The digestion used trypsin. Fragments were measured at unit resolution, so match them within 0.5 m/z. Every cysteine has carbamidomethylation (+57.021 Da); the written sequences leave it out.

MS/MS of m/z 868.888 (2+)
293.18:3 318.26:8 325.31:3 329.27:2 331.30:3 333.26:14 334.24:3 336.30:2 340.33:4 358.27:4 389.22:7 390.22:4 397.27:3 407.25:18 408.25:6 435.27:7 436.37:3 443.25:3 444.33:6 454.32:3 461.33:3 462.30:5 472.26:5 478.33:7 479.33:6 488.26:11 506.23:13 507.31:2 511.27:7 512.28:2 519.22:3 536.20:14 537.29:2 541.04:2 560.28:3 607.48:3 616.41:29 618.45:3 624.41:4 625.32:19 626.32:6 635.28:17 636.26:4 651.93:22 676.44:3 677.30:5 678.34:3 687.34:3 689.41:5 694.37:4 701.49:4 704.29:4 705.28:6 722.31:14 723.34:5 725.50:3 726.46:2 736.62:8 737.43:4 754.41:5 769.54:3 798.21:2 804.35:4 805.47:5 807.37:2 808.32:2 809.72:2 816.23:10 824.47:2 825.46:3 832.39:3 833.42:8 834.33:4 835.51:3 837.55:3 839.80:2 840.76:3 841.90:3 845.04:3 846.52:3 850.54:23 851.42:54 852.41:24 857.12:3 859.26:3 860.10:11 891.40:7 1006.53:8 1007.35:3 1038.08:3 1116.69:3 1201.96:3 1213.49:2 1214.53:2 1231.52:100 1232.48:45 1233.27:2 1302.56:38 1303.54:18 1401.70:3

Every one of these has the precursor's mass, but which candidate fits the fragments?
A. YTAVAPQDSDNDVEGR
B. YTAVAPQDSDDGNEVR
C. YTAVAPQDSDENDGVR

C.

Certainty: confident, 99%
Fragment assignments: 318.26 b3-H2O; 331.30 y3; 336.30 b3; 407.25 a4; 435.27 b4; 478.33 a5; 488.26 b5-H2O; 506.23 b5; 507.31 b5 M+1; 560.28 y5; 616.41 y11²⁺; 651.93 y12²⁺; 689.41 y6; 804.35 y7; 846.52 b8; 860.10 prec-H2O²⁺; 891.40 y8; 1213.49 y11-H2O; 1214.53 y11-NH3; 1231.52 y11; 1232.48 y11 M+1; 1302.56 y12; 1303.54 y12 M+1; 1401.70 y13